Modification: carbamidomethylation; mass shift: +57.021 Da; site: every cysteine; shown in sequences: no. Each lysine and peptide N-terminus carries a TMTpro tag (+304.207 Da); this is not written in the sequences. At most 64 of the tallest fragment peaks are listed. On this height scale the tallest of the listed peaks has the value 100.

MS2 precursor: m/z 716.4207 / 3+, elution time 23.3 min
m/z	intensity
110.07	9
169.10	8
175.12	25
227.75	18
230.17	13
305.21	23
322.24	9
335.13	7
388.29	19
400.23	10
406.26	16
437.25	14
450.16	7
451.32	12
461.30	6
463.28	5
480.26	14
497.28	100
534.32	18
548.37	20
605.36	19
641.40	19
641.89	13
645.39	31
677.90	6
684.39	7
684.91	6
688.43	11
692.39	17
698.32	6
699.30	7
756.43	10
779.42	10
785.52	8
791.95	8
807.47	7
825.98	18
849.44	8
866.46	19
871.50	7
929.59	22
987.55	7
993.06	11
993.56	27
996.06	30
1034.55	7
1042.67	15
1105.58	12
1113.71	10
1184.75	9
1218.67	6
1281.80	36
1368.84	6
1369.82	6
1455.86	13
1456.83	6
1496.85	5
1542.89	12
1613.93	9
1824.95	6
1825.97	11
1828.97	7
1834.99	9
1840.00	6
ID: TQASSSPAALKPPAGR
Est. probability: 99%
Modifications: only the fixed ones; Molecular formula: C81[13C]14H161N23[15N]4O28; Theoretical neutral mass: 2146.2355 Da; Share of listed intensity explained: 57%; Bond coverage: 13 of 15; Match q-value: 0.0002; Source protein: Bridge-like lipid transfer protein family member 3A (BLTP3A, Q6BDS2); Position in protein: 983-998; Residues the ladder does not order: P13-G15
Marked peaks: 175.12: y1 | 400.23: y4 | 497.28: y5 | 929.59: y6 | 1042.67: y7 | 1113.71: y8 | 1184.75: y9 | 1281.80: y10 | 641.40: y10++ | 1368.84: y11 | 1455.86: y12 | 1542.89: y13 | 1613.93: y14 | 807.47: y14++ | 871.50: y15++ | 406.26: b1 | 534.32: b2 | 605.36: b3 | 692.39: b4 | 779.42: b5 | 866.46: b6 | 1034.55: b8 | 1105.58: b9 | 1218.67: b10 | 825.98: b11++ | 480.26: y5-NH3 | 849.44: b6-NH3 | 169.10: internal PA | 785.52: internal PAALK | 305.21: tag ion

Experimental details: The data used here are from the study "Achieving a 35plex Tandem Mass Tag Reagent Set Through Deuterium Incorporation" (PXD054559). The sample originates from Homo sapiens. Proteolysis: trypsin. Fragmentation used: HCD.